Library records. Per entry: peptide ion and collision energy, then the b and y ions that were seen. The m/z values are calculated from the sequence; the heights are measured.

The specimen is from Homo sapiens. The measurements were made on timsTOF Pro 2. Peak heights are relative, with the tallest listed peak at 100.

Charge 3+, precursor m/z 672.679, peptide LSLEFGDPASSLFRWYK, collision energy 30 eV
201.123 5 b2
314.207 62 b3
443.250 43 b4
590.318 42 b5
627.835 61 y10^2+
685.349 25 y11^2+
713.859 56 y12^2+
762.367 35 b7
787.394 100 y13^2+
851.915 76 y14^2+
853.930 64 b15^2+
908.457 53 y15^2+
951.973 36 y16^2+
999.541 25 y7
1086.573 41 y8
1157.610 16 y9
1254.663 5 y10

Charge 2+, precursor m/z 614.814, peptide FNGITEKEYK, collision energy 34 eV
262.119 36 b2
310.176 63 y2
319.140 39 b3
439.219 20 y3
533.272 20 b5
567.314 33 y4
662.314 19 b6
696.356 28 y5
797.404 100 y6
910.488 23 y7
919.452 20 b8
967.509 51 y8
1081.552 28 y9
1082.515 4 b9

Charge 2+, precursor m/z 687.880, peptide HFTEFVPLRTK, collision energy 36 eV
285.135 66 b2
386.182 80 b3
515.225 46 b4
517.346 41 y4
614.398 47 y5
662.293 45 b5
713.467 36 y6
761.362 100 b6
860.535 63 y7
971.499 34 b8
989.578 60 y8
1090.625 76 y9
1237.694 35 y10

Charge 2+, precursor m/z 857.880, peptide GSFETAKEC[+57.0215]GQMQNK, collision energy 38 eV
389.214 80 y3
520.255 75 y4
593.257 100 b6
705.335 75 y6
721.352 54 b7
850.394 55 b8
865.365 67 y7
994.408 91 y8
1122.503 56 y9

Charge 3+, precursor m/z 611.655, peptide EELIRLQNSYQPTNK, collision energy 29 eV
259.092 20 b2
261.156 36 y2
362.203 34 y3
372.177 29 b3
459.256 100 y4
542.293 47 b9^2+
587.315 52 y5
596.801 27 y10^2+
641.362 20 b5
674.852 64 y11^2+
731.394 43 y12^2+
750.378 29 y6
787.936 71 y13^2+
837.410 31 y7
852.457 28 y14^2+
882.504 25 b7
951.453 21 y8
1079.512 6 y9
1246.643 15 b10

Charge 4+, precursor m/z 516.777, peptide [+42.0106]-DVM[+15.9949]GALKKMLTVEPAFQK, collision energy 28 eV
404.149 21 b3
460.248 43 y8^2+
493.277 32 y4
516.764 36 b9^2+
516.790 100 y9^2+
590.330 23 y5
645.291 31 b6
646.358 23 y11^2+
673.365 18 b12^2+
710.405 24 y12^2+
773.386 19 b7
818.441 27 y7
904.494 42 y16^2+
919.488 21 y8

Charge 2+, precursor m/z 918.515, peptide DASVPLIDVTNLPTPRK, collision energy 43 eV
274.103 89 b3
470.225 52 b5
501.314 57 y4
598.367 95 y5
696.393 66 b7
711.451 79 y6
811.420 100 b8
926.542 74 y8
1025.610 44 y9
1140.637 25 y10
1238.663 28 b12
1253.721 71 y11
1366.805 25 y12
1463.858 43 y13

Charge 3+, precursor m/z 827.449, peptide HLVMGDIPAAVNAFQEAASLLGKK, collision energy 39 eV
251.150 70 b2
350.219 76 b3
481.259 51 b4
503.263 100 b10^2+
609.819 18 b12^2+
645.337 58 b13^2+
645.429 51 y6
653.308 35 b6
766.392 76 b7
773.933 94 y15^2+
787.504 59 y8
809.452 7 y16^2+
857.978 56 y17^2+
914.520 78 y18^2+
916.546 44 y9
918.459 29 b18^2+
1000.544 60 y20^2+
1005.519 56 b10
1044.605 17 y10
1066.064 48 y21^2+
1103.570 57 b22^2+
1104.587 58 b11
1191.673 30 y11
1376.753 28 y13

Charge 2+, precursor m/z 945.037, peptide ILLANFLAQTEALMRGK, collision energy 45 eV
227.175 46 b2
340.259 67 b3
360.235 26 y3
411.297 20 b4
491.276 47 y4
525.340 19 b5
604.360 9 y5
672.408 74 b6
675.397 51 y6
785.492 45 b7
804.440 25 y7
856.529 7 b8
905.487 34 y8
984.588 17 b9
1033.546 76 y9
1085.635 10 b10
1104.583 100 y10
1214.678 8 b11
1217.667 66 y11
1285.715 6 b12
1364.735 22 y12
1398.799 11 b13
1478.778 27 y13
1529.840 4 b14
1549.816 13 y14
1662.900 2 y15
1685.941 5 b15

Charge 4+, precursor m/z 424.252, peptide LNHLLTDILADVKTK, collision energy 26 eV
365.193 90 b3
475.324 100 y4
590.351 95 y5
661.388 72 y6
807.436 54 b7

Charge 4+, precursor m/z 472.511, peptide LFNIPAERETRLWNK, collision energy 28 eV
261.160 36 b2
471.264 32 b8^2+
473.759 55 y7^2+
488.287 36 b4
551.809 34 y8^2+
585.340 46 b5
616.331 27 y9^2+
651.849 50 y10^2+
700.376 100 y11^2+
756.918 56 y12^2+
813.939 32 y13^2+
813.941 30 b13^2+

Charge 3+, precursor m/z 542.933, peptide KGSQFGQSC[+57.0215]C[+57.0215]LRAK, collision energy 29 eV
218.150 37 y2
273.156 25 b3
303.156 34 b6^2+
324.187 26 y5^2+
367.185 35 b7^2+
374.251 19 y3
401.214 63 b4
404.202 49 y6^2+
410.701 30 b8^2+
447.718 32 y7^2+
487.335 46 y4
511.747 35 y8^2+
540.258 33 y9^2+
548.283 20 b5
605.304 32 b6
613.792 31 y10^2+
647.366 90 y5
677.821 67 y11^2+
705.324 47 b12^2+
721.337 36 y12^2+
733.363 35 b7
740.843 33 b13^2+
749.848 100 y13^2+
807.396 50 y6
820.395 15 b8
894.428 52 y7
980.425 33 b9
1022.487 30 y8
1079.508 12 y9
1226.577 20 y10

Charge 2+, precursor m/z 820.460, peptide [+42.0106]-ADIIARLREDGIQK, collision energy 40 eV
342.166 100 b3
445.277 54 y4
560.304 29 y5
682.388 61 b6
795.472 71 b7
951.573 60 b8
958.532 68 y8
1080.616 23 b9
1195.643 55 b10
1252.664 53 b11

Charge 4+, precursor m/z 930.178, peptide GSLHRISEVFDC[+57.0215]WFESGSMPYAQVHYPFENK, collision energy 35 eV
395.204 15 b4
467.725 57 y7^2+
490.270 74 b9^2+
621.317 73 b11^2+
701.333 71 b12^2+
746.865 67 y12^2+
794.372 56 b13^2+
797.383 45 y6
812.385 44 y13^2+
855.901 45 y14^2+
867.906 80 b14^2+
884.412 81 y15^2+
927.928 12 y16^2+
932.428 100 b15^2+
934.442 40 y7
975.944 52 b16^2+
992.449 62 y17^2+
1065.983 47 y18^2+
1161.569 44 y9
1239.038 31 y20^2+
1296.552 69 y21^2+
1392.631 59 b24^2+
1419.620 47 y23^2+